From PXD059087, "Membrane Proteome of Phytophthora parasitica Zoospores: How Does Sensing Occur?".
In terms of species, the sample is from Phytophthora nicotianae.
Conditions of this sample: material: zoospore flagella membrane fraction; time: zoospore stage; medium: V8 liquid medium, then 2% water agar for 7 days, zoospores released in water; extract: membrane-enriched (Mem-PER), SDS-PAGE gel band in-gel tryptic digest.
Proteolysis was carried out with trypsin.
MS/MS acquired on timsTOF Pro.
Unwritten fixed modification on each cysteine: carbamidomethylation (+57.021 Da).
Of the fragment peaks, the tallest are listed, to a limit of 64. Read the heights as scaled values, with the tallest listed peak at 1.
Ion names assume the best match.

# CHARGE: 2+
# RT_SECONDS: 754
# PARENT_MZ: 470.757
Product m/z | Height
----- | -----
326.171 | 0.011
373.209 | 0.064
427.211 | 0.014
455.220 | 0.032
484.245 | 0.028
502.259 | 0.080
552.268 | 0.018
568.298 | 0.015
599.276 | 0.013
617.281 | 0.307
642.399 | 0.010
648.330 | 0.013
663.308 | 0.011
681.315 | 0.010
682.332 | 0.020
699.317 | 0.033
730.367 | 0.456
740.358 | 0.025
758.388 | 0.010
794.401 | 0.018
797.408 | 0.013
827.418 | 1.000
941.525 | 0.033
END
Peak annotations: y3 373.209 | y4 502.259 | y5 617.281 | y6 730.367 | y7 827.418 | b5 568.298 | b7 794.401 | y4-18 484.245 | y5-18 599.276 | internal PID 326.171 | internal PIDEP 552.268 | internal PIDEPE 681.315
Sequences that fit:
1) IPIDEPEK (99%)
Monoisotopic mass: 939.4913 Da
Intensity explained: 90%
Precursor neutral mass: 939.499 Da